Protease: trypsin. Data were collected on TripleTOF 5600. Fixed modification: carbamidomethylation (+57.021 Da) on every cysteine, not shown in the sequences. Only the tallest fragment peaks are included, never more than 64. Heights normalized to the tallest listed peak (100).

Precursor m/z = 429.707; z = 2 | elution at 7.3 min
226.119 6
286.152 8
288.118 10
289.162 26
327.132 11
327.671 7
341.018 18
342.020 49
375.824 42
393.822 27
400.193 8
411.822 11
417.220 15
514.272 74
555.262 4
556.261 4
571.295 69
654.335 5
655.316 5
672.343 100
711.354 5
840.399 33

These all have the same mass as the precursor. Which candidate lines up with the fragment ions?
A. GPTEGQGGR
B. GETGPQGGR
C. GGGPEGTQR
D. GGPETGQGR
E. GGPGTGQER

B, peptide GETGPQGGR. Match counts for b and y ions: 2 for A, 7 for B, 0 for C, 1 for D and 1 for E.

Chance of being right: 0.99
Peak assignments: int. PQ = 226.119; y6(2+) = 286.152; b3 = 288.118; y3 = 289.162; b4-H2O = 327.132; y7-H2O(2+) = 327.671; y4-NH3 = 400.193; y4 = 417.220; y5 = 514.272; y6 = 571.295; y7-H2O = 654.335; y7-NH3 = 655.316; y7 = 672.343